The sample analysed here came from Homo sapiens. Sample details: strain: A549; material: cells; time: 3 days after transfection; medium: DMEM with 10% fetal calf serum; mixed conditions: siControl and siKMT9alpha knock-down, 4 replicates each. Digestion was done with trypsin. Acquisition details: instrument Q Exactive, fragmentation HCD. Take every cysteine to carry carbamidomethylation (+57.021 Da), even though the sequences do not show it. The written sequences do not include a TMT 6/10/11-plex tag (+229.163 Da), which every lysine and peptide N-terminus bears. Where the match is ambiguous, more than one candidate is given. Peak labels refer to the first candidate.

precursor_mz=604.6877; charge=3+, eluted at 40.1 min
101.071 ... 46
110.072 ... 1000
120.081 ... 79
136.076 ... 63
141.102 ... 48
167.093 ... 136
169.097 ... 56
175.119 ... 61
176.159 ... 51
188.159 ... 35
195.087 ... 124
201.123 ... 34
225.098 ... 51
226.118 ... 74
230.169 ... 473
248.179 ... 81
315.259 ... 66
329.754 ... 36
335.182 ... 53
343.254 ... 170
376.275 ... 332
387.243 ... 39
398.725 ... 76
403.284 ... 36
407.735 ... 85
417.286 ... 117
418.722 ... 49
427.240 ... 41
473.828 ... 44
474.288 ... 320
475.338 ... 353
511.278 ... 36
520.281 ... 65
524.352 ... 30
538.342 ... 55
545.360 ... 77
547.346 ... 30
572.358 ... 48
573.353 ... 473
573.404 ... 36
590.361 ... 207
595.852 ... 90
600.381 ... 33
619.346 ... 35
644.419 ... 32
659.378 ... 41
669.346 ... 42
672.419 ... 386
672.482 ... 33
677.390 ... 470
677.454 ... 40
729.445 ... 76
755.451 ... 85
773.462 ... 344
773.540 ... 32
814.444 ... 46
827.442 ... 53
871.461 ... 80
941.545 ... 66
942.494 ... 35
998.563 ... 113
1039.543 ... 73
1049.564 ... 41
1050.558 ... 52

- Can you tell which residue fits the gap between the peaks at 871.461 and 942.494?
  Delta = 71.033; match: alanine (A) (residue mass 71.037).

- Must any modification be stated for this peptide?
  None.

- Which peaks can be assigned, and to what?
  110.072 [imm(H)] | 315.259 [a1] | 343.254 [b1] | 376.275 [y1] | 398.725 [y5-H2O^2] | 407.735 [y5^2] | 427.240 [y6-H2O^2] | 474.288 [b2] | 475.338 [y2] | 511.278 [y8-H2O^2] | 520.281 [y8^2] | 545.360 [a3] | 572.358 [y3-H2O] | 573.353 [b3] | 590.361 [y3] | 659.378 [y4-H2O] | 669.346 [b11^2] | 672.419 [b4] | 677.390 [y4] | 755.451 [b5-H2O] | 773.462 [b5] | 814.444 [y5] | 871.461 [y6] | 941.545 [b7] | 942.494 [y7] | 998.563 [b8] | 1039.543 [y8]

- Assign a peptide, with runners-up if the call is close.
  * LMVVTPAGHSDVK (prob. 99%)